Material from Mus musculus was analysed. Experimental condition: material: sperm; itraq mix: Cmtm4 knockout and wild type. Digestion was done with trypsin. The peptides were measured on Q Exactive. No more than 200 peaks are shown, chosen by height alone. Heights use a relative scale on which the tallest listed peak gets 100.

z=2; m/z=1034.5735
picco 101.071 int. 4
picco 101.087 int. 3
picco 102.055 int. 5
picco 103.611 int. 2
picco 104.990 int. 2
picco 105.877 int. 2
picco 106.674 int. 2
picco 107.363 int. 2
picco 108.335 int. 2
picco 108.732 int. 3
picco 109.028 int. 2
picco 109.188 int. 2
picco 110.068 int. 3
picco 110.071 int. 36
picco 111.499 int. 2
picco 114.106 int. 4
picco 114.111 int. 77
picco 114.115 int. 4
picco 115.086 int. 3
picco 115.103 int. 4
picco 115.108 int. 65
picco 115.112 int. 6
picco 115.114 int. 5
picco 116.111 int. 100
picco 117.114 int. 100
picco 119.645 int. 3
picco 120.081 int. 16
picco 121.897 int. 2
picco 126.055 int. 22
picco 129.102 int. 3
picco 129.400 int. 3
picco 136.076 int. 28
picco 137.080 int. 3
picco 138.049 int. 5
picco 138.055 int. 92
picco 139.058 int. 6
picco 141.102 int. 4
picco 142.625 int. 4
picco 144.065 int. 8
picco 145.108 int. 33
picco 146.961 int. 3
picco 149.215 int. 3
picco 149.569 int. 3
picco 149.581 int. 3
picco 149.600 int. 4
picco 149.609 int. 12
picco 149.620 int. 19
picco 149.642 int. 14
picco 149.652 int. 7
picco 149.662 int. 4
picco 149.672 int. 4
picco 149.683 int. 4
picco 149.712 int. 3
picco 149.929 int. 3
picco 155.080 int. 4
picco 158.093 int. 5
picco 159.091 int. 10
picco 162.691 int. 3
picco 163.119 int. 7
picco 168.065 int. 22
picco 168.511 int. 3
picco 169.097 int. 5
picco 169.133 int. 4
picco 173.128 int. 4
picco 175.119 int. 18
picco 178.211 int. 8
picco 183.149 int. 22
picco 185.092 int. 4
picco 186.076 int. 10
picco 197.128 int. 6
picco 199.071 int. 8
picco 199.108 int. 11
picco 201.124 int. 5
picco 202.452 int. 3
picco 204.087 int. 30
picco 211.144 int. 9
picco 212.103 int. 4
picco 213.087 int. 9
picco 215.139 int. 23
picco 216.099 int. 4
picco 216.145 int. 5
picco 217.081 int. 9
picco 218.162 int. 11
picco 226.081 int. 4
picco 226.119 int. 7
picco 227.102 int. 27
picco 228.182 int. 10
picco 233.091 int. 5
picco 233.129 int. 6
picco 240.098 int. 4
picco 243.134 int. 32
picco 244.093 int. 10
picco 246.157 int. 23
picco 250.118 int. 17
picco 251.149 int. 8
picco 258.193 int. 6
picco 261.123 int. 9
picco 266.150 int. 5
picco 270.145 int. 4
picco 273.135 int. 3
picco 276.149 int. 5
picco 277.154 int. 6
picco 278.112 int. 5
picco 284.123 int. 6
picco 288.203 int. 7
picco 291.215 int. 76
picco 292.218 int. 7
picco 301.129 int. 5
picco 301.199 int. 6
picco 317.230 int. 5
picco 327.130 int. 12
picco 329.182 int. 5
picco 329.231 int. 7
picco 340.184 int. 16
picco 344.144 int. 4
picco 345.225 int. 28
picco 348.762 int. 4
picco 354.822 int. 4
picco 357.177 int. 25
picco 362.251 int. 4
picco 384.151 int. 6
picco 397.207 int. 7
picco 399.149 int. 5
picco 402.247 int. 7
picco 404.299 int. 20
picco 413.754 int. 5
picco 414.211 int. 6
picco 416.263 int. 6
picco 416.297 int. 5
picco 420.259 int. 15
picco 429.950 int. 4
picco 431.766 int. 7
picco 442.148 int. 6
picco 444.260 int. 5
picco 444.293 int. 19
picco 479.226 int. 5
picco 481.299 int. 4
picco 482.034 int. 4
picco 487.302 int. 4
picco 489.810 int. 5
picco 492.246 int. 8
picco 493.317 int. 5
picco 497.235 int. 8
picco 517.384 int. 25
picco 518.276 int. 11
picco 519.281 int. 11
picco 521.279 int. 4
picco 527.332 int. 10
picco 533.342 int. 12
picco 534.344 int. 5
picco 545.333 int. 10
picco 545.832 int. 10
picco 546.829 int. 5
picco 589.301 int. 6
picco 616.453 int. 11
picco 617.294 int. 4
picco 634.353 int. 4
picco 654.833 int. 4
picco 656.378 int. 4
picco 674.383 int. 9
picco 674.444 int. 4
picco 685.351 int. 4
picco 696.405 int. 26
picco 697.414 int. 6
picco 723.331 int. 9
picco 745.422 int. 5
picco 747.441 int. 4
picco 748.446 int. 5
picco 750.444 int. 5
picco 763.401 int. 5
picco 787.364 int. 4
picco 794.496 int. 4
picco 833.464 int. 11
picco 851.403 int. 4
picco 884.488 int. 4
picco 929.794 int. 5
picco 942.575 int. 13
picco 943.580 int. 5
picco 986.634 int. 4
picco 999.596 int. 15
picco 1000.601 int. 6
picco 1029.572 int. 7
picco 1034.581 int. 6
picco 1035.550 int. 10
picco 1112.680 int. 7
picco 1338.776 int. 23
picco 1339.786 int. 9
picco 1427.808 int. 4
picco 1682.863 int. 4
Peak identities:
291.215,y1
404.299,y2
517.384,y3
616.453,y4
942.575,y7
999.596,y8
1112.680,y9
1338.776,y11
243.134,b2
357.177,b3
617.294,b5
215.139,a2
329.182,a3
589.301,a5
1034.581,precursor 2+
327.130,int(PND)
340.184,int(IPE)
384.151,int(GPND)
397.207,int(PELG)
102.055,Imm-E
136.076,Imm-Y
145.108,intact tag
114.106,reporter ion
114.111,reporter ion
114.115,reporter ion
115.103,reporter ion
115.108,reporter ion
115.112,reporter ion
115.114,reporter ion
116.111,reporter ion
117.114,reporter ion
137.080,Imm-Y M+1
216.145,a2 M+1
292.218,y1 M+1
943.580,y7 M+1
1000.601,y8 M+1
1339.786,y11 M+1
Rank 1: LENYPIPELGPNDVLLK[iTRAQ4plex] (0.99)
Theoretical neutral mass: 2067.1374 Da; Share of listed intensity explained: 40%; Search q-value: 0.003; Source protein: Sorbitol dehydrogenase (Sord, Q64442); Observed mass: 2067.132 Da; Order not fixed by the main ion series: L1-E2, Y4-P5, P7-E8, P11-D13